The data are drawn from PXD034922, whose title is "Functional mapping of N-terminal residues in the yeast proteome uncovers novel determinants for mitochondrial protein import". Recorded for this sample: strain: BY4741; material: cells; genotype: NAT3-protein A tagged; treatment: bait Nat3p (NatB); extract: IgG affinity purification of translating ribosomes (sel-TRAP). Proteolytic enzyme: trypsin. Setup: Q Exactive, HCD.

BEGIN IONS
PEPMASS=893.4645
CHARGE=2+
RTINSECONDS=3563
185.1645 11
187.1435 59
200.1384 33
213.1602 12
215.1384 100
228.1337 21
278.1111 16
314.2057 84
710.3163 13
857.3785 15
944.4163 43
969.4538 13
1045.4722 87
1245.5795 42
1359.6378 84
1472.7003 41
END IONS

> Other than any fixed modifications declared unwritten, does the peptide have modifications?
None to report.

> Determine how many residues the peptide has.
The peptide is 16 residues long.

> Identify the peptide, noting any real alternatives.
1. TLVINSLTSFSNGNYR, 99%

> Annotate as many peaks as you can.
710.32,y6
857.38,y7
944.42,y8
1045.47,y9
1245.58,y11
1359.64,y12
1472.70,y13
215.14,b2
314.21,b3
187.14,a2
185.16,internal-LV-CO
200.14,internal-IN-CO
213.16,internal-LV
228.13,internal-IN
278.11,internal-NY

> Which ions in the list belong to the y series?
y6, y7, y8, y9, y11, y12 and y13.

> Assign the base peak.
That peak, m/z 215.1384, is b2: the first 2 residues (TL), charge 1+.

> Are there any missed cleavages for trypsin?
No missed sites.